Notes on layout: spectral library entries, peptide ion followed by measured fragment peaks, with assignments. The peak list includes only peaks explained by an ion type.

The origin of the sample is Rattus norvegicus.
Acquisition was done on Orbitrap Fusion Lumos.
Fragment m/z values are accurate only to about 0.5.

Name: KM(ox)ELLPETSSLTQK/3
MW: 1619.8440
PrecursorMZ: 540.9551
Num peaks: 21
129.14 52 y1-H2O
147.14 27 y1
203.11 19 b3²⁺
257.11 20 y2-H2O
258.11 30 b2-H2O or y2-NH3
376.18 41 y3
489.18 39 y4
495.98 28 y9²⁺
501.18 14 b4-NH3
518.27 65 b4
519.25 16 b4 13C
576.29 21 y5
613.29 22 b5-H2O
631.28 100 b5
632.27 50 b5 13C
663.34 44 y6
764.40 57 y7
765.39 26 y7 13C
857.41 14 b7
893.39 18 y8
990.46 14 y9
Estimated confidence: 99%

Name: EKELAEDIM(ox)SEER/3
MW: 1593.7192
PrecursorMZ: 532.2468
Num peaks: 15
157.07 19 y1-H2O
175.03 61 y1
240.05 54 b2-H2O
258.13 33 b2
304.11 42 y2
387.11 26 b3
433.17 38 y3
482.22 30 b4-H2O
520.18 100 y4
521.23 18 y4 13C
650.20 27 y5-NH3
667.18 54 y5
669.40 26 y11²⁺
815.42 57 b7
816.24 18 b7 13C
Estimated confidence: 99%

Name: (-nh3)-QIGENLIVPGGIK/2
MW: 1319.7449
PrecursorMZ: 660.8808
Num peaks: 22
129.11 12 y1-H2O
147.05 10 y1
197.17 9 a2
225.11 8 b2
242.17 9 y2-H2O
260.19 4 y2
282.13 5 b3
317.12 8 y3
356.15 4 y4-H2O
374.24 11 y4
411.19 7 b4
471.23 100 y5
472.18 28 y5 13C
525.13 16 b5
526.18 7 b5 13C
570.29 31 y6
571.32 14 y6 13C
638.26 27 b6
639.32 13 b6 13C
683.37 17 y7
684.37 6 y7 13C
796.39 4 y8
Estimated confidence: 99%

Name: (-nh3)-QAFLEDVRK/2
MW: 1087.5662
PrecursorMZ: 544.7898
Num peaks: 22
147.10 6 y1
155.06 7 a2
183.11 13 b2
285.18 5 y2-H2O
302.08 8 a3
303.23 20 y2
330.13 15 b3
380.34 27 y6²⁺
384.18 5 y3-H2O
402.24 100 y3
403.22 20 y3 13C
415.20 11 a4
443.12 5 b4
453.82 11 y7²⁺
500.25 15 y4-NH3
517.24 52 y4
646.29 78 y5
647.26 26 y5 13C
742.40 5 y6-NH3
759.36 33 y6
760.40 20 y6 13C
906.40 6 y7
Estimated confidence: 99%